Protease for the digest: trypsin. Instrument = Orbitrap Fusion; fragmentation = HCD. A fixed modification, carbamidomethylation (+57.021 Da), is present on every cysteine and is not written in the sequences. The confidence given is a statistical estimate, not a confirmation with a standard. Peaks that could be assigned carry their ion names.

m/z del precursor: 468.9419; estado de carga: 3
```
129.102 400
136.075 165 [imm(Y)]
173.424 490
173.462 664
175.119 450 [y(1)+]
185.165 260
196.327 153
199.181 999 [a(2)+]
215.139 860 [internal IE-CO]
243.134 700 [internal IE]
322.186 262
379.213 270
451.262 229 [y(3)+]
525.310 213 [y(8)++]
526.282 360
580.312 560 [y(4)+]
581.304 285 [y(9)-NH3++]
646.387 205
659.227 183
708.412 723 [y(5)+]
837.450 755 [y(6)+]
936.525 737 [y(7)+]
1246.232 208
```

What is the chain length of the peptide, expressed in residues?
11 residues long.

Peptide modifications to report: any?
No.

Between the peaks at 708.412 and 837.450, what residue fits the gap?
The residue mass of glutamate (E) is 129.043, which matches the gap of 129.038.

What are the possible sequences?
LIELVEKEYLR
Confidence in the match: secure
Other contenders: nothing close